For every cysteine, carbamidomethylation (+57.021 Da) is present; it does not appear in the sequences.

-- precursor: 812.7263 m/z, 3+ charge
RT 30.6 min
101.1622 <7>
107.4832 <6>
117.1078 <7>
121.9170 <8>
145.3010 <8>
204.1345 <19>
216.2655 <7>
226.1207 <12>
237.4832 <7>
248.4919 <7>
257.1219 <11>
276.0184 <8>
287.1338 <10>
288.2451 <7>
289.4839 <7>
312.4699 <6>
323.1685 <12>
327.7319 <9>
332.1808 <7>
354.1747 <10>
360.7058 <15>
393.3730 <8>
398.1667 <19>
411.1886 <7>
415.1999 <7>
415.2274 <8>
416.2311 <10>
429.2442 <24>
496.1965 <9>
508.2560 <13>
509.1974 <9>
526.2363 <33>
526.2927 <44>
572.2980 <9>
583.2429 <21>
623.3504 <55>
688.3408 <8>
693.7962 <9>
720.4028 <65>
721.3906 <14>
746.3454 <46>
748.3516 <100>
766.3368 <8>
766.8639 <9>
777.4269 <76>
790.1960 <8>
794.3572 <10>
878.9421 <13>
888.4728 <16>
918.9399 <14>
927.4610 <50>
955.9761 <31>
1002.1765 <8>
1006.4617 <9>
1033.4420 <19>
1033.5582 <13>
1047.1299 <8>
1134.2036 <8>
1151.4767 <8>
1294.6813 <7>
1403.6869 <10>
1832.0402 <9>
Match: DGPQQGPPQQGGQQQQGPPPPQGK
Estimated probability: 99%
PTMs: none
Precursor mass error: -0.3 ppm
Source protein: Salivary acidic proline-rich phosphoprotein 1/2 (PRH1, P02810)
Protein's organism: Homo sapiens
Peak labels:
777.4269 y8+
720.4028 y7+
623.3504 y6+
927.4610 y18++
526.2927 y5+
955.9761 y19++
429.2442 y4+
583.2429 b6+
204.1345 y2+
398.1667 b4+
360.7058 y7++
918.9399 y18-NH3++
878.9421 y17++
1033.5582 y10+
226.1207 int PQ
323.1685 int PPQ
257.1219 int QQ
1403.6869 y14+
354.1747 int PQQ
509.1974 b5-NH3+

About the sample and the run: The sample was taken from Homo sapiens. Peptide fragmentation: HCD.